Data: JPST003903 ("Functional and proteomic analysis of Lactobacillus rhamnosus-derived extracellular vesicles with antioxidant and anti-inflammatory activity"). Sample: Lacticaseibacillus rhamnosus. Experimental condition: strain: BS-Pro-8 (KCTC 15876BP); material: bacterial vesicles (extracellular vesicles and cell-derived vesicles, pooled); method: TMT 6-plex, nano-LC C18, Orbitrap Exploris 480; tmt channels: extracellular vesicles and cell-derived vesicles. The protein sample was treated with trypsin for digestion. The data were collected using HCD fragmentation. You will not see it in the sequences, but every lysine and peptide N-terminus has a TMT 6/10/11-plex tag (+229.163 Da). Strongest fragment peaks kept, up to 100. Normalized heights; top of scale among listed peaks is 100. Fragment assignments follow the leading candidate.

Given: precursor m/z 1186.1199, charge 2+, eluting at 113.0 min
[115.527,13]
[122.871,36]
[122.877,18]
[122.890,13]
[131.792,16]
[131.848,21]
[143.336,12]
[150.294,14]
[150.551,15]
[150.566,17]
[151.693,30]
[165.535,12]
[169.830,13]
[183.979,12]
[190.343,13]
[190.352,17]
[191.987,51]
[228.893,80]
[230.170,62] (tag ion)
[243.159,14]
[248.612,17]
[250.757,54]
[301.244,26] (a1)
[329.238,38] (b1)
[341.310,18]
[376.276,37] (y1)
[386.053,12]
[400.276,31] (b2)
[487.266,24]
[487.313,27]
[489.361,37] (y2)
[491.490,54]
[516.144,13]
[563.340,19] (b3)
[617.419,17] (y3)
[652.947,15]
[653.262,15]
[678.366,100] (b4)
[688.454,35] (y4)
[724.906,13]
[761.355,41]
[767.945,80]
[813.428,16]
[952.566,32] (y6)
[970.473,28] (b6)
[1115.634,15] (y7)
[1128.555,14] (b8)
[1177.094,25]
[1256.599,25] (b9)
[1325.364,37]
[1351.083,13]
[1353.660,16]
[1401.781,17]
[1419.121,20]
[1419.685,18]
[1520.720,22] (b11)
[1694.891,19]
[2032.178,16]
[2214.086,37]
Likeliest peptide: VAYDYEGTQYTYAQLK 99%
Modified residues: only the fixed ones; Chemical formula: C104[13C]8H165N21[15N]2O33; Precursor error: +4.4 ppm; Intensity explained: 34%; Bond coverage: 13 of 15; From protein: D-alanine--D-alanyl carrier protein ligase (dltA, P35854); Residues: 20-35; Species: Lacticaseibacillus rhamnosus; Order not shown by the fragments: Y5-E6, G7-T8